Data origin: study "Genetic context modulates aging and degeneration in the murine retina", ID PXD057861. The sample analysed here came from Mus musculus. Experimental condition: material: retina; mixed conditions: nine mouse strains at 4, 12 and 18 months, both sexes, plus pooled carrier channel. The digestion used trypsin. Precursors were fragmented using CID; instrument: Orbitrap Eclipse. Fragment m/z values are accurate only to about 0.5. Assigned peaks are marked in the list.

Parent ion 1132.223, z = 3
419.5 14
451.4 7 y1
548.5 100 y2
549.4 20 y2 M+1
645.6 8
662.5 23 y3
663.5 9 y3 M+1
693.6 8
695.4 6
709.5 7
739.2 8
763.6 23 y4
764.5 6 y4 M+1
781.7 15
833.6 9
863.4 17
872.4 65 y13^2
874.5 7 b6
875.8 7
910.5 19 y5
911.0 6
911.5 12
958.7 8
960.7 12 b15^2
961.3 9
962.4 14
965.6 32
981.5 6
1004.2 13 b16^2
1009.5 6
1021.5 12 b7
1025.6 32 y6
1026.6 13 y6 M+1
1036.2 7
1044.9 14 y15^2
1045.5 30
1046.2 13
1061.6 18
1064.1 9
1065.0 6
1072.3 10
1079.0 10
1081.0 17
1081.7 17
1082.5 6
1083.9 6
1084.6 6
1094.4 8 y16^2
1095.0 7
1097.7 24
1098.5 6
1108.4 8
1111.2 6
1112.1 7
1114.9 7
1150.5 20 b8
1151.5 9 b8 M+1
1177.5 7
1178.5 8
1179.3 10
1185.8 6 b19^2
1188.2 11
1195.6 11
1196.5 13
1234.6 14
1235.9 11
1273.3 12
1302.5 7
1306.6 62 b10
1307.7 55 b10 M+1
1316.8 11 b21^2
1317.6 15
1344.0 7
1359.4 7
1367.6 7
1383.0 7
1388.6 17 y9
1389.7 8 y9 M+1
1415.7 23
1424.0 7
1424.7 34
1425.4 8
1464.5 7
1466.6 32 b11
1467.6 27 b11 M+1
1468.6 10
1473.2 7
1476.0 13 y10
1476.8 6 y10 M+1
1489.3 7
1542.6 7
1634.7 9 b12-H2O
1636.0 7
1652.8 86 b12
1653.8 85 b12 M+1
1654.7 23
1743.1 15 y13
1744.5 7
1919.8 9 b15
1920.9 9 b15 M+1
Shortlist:
1) [TMTpro]-NPEGGDFEGVC[Carbamidomethyl]WPGLSSYLDFTNPK[TMTpro] (high)
Monoisotopic mass: 3393.6473 Da; Intensity explained: 55%; Bonds covered: 15 of 24; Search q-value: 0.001; Protein's organism: Mus musculus; Neutral mass: 3393.647 Da; Residues the ladder does not order: N1-D6, P13-L15, S17-L19